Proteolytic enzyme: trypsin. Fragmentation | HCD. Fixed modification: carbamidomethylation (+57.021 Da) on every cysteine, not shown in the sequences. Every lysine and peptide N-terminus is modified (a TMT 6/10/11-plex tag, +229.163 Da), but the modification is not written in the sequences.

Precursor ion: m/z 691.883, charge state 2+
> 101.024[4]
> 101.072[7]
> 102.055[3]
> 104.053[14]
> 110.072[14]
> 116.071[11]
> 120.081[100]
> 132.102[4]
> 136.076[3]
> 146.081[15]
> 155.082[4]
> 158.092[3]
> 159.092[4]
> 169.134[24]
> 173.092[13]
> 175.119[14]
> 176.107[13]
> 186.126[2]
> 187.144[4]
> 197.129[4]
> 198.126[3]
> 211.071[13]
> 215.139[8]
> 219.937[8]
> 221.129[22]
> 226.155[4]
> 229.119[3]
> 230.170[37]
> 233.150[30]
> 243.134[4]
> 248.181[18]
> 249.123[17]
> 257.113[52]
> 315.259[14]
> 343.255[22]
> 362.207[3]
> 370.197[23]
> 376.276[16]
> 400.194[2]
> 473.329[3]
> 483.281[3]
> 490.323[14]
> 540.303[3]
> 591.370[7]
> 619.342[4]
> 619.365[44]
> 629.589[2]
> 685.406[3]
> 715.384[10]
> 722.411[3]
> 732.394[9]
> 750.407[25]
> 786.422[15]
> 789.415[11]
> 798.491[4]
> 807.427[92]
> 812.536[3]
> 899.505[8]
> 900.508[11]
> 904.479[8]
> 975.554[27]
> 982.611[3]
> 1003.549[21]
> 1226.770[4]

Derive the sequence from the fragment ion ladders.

At charge 2+, a precursor m/z of 691.883 gives a neutral mass of 1381.751 Da.

b ions, from the N-terminus, starting at a proton (1.007):
b1 343.255: +342.248 = L/I with the terminal +229.16
b2 490.323: +147.068 = F
b3 619.365: +129.042 = E
b4 750.407: +131.042 = M
b5 807.427: +57.020 = G
b6 904.479: +97.052 = P
b7 1003.549: +99.070 = V
Between the last b ion and the whole peptide (MH+ - H2O): 361.20 = residues not identified by this step

The steps fix LFEMGPV(361.20 Da), where a mass stands for residues that they leave open. L is written for L/I.

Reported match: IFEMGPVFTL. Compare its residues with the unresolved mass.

FTL accounts for the 361.20 gap (calc. 361.200).
Total: 1381.752 Da calculated, 1381.751 Da from the precursor.

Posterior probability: 99%
Annotation: {"132.10": "y1", "233.15": "y2", "343.26": "b1", "490.32": "b2", "619.37": "b3", "750.41": "b4", "807.43": "b5", "904.48": "b6", "1003.55": "b7", "215.14": "y2-H2O", "362.21": "y3-H2O", "732.39": "b4-H2O", "789.42": "b5-H2O", "315.26": "a1", "591.37": "a3", "722.41": "a4", "975.55": "a7", "155.08": "internal-GP", "169.13": "internal-PV-CO", "197.13": "internal-PV", "221.13": "internal-FT-CO", "249.12": "internal-FT", "102.06": "immonium E", "104.05": "immonium M", "120.08": "immonium F", "230.17": "tag ion"}